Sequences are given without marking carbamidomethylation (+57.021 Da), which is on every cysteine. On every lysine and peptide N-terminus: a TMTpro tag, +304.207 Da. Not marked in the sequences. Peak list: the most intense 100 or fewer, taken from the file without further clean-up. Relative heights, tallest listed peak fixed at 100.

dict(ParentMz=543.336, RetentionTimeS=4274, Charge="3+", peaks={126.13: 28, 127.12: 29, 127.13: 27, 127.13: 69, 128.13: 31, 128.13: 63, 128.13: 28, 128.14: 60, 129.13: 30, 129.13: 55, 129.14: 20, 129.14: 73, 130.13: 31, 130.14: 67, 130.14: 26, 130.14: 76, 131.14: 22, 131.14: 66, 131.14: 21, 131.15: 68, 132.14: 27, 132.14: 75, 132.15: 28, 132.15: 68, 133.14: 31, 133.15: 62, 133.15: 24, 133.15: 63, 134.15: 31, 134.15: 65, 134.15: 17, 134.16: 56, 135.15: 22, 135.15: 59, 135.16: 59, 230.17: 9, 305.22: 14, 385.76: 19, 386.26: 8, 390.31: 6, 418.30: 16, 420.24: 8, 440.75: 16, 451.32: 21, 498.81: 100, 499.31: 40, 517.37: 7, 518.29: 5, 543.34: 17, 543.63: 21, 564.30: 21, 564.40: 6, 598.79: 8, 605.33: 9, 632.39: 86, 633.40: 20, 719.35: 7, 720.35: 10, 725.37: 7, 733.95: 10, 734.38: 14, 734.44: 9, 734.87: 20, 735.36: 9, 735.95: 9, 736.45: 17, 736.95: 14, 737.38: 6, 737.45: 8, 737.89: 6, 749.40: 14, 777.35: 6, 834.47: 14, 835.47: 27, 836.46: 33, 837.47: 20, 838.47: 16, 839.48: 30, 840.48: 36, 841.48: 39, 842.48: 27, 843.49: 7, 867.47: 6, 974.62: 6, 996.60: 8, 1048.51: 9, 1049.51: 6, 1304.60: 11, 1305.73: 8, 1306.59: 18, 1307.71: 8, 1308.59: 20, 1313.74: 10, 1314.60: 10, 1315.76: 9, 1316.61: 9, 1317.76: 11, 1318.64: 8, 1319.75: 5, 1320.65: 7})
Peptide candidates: no confident match

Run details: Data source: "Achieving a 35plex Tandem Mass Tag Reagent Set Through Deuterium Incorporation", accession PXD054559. Sample organism: Homo sapiens. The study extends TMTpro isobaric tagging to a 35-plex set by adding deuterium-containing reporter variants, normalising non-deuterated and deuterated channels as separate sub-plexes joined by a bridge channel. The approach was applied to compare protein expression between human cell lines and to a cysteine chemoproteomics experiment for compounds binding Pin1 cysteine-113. Digestion enzyme: trypsin. Fragment ions were generated by HCD.